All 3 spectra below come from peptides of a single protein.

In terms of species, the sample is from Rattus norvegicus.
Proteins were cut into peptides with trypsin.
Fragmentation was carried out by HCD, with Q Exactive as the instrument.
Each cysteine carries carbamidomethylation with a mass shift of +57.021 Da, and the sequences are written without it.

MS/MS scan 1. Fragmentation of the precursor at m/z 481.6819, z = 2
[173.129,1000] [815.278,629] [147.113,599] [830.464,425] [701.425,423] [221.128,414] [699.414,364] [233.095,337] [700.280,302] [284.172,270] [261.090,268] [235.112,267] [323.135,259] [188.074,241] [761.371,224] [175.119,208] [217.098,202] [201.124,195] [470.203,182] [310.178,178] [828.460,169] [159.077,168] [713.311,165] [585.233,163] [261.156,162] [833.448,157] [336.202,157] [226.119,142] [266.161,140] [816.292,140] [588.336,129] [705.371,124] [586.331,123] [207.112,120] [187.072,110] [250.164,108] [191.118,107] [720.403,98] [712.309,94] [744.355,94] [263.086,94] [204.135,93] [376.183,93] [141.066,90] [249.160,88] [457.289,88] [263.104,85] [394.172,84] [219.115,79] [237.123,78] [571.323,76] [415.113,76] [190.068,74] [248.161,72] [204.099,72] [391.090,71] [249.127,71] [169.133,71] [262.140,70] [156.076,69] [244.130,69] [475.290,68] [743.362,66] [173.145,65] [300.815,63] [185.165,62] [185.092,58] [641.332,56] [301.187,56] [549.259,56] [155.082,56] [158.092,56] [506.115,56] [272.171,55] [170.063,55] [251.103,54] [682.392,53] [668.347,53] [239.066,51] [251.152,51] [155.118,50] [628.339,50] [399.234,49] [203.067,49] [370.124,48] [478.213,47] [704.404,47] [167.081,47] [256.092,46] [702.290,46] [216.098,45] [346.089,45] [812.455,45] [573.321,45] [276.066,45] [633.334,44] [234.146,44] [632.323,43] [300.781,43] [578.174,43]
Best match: FDDDCYK
ID confidence: secure
Interpreted peaks: 147.113 -> y1, 310.178 -> y2, 470.203 -> y3, 585.233 -> y4, 815.278 -> y6, 263.104 -> b2, 235.112 -> a2
Probably mixed in: MELERPGK [z=2] - 204.135 -> y2, 261.090 -> b2, 301.187 -> y3, 457.289 -> y4, 586.331 -> y5, 699.414 -> y6, 828.460 -> y7

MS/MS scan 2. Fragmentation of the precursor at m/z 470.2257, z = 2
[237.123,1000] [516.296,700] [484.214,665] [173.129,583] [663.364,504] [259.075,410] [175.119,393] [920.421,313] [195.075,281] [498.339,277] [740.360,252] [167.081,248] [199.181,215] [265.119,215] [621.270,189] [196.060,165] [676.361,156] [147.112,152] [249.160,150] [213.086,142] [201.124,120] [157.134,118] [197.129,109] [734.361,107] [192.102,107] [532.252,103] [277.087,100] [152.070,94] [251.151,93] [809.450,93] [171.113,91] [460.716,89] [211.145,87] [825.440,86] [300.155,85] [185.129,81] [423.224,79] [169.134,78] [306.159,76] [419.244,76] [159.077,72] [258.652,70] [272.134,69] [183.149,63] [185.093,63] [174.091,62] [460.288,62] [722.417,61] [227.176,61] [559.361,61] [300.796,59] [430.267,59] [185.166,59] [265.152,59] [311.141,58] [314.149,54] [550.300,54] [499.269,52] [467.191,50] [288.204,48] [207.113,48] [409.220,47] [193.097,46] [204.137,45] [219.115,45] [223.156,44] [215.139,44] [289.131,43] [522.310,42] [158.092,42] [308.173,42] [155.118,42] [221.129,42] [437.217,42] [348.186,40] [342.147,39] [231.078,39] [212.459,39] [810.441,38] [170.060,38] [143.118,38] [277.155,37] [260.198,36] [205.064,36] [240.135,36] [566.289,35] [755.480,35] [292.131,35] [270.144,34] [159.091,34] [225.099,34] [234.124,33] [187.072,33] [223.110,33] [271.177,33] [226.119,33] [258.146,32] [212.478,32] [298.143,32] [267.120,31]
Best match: EM[Oxidation]FPLMR
ID confidence: secure
Interpreted peaks: 175.119 -> y1, 306.159 -> y2, 419.244 -> y3, 516.296 -> y4, 258.652 -> y4 2+, 663.364 -> y5, 277.087 -> b2, 158.092 -> y1-NH3, 289.131 -> y2-NH3, 499.269 -> y4-NH3, 213.086 -> b2-CH4SO, 259.075 -> b2-H2O

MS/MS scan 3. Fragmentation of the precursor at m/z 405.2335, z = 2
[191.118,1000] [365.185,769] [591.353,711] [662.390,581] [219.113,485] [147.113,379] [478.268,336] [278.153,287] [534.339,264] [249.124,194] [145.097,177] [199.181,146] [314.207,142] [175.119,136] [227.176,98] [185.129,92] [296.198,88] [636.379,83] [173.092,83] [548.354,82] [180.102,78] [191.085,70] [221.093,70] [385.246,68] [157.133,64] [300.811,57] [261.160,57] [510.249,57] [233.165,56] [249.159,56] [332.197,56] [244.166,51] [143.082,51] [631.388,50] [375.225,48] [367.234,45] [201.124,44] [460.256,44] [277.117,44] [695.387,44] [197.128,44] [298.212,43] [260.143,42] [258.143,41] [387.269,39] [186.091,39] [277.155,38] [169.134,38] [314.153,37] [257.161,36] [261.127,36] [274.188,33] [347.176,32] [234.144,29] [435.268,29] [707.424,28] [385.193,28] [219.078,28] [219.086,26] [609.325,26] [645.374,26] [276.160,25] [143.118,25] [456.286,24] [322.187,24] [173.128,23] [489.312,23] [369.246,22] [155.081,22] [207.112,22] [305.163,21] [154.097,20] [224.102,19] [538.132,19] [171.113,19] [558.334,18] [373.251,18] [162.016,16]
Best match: FALISMK
ID confidence: secure
Interpreted peaks: 147.113 -> y1, 278.153 -> y2, 365.185 -> y3, 478.268 -> y4, 591.353 -> y5, 662.390 -> y6, 219.113 -> b2, 332.197 -> b3, 260.143 -> y2-H2O, 261.127 -> y2-NH3, 347.176 -> y3-H2O, 460.256 -> y4-H2O, 191.118 -> a2, 157.133 -> int(AL-CO), 173.128 -> int(IS-CO), 185.129 -> int(AL), 191.085 -> int(SM-CO), 199.181 -> int(LI-CO), 201.124 -> int(IS), 219.078 -> int(SM), 227.176 -> int(LI), 296.198 -> int(LIS-H2O), 298.212 -> int(ALI), 314.207 -> int(LIS), 385.246 -> int(ALIS)

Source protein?
Cytochrome P450 3A18 (Cyp3a18, Q64581).

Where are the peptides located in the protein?
FDDDCYK (60-66), EMFPLMR (144-150), FALISMK (447-453).

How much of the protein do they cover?
21 of 497 residues; coverage 4%.